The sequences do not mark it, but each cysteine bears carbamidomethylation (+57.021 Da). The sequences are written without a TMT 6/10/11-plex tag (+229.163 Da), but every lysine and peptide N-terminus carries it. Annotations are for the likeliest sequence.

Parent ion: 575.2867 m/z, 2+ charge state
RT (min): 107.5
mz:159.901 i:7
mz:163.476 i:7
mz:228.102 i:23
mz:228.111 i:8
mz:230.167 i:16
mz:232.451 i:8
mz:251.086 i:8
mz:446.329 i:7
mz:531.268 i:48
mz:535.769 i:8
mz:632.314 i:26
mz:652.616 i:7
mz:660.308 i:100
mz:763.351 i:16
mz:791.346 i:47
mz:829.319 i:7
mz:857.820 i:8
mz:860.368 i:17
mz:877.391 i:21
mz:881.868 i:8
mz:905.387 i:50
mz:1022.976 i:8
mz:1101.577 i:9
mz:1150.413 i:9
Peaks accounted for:
531.268 → b2
660.308 → b3
791.346 → b4
905.387 → b5
632.314 → a3
Suggested sequence: WDEMNIL 0.70; or other 0.30

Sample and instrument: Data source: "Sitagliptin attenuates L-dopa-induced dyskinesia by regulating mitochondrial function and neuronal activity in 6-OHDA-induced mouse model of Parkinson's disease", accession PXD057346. Derived from Mus musculus. Sample conditions: run type: fraction series; material: striatum; mixed conditions: vehicle + L-dopa and sitagliptin + L-dopa; fraction: fraction 05. For digestion, trypsin was used. Which instrument and fragmentation? Orbitrap Exploris 240 and HCD.